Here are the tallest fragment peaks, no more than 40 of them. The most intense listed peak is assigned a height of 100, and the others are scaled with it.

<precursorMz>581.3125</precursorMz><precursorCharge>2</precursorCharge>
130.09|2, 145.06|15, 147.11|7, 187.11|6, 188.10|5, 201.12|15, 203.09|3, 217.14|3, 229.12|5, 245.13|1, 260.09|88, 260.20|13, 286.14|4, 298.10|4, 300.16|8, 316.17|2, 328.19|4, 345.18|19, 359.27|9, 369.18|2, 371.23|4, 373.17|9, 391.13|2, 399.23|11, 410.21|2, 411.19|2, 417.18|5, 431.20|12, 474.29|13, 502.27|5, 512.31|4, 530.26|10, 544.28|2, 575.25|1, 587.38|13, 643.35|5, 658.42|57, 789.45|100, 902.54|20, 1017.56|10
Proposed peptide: SGDIMAIDVLK 99%
Molecular formula: C50H88N12O17S | Theoretical neutral mass: 1160.6111 Da | Intensity explained: 90% | Bonds covered: 9 of 10 | Protein: Uncharacterized protein LOC113496305 (LOC113496305, A0A7E5VSC8) | Species: Trichoplusia ni
Peak labels: 789.45 = y(7); 260.09 = b(3); 658.42 = y(6); 902.54 = y(8); 345.18 = a(4); 145.06 = b(2); 201.12 = int(DI-CO); 474.29 = y(4); 587.38 = y(5); 260.20 = y(2); 431.20 = int(DIMA); 399.23 = int(AIDV); 1017.56 = y(9); 359.27 = y(3); 373.17 = b(4); 300.16 = int(AID); 147.11 = y(1); 417.18 = int(GDIM); 229.12 = int(DI); 328.19 = int(IDV); 286.14 = int(GDI); 203.09 = int(MA); 217.14 = int(IM-CO); 316.17 = int(IMA); 130.09 = y(1)-NH3; 575.25 = b(6); 245.13 = int(IM)

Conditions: The study's record names Spodoptera frugiperda and Trichoplusia ni. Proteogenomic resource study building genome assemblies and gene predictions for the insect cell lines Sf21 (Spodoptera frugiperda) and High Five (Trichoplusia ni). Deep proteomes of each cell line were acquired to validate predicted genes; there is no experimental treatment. Sample details: strain: High Five; material: cells; extract: tryptic peptides, high pH reversed-phase prefractionated; method: MaxQuant Andromeda peak list, HCD FTMS. Proteins were digested with trypsin. The peak lists were processed by MaxQuant, which moves fragments of known charge to their 1+ m/z.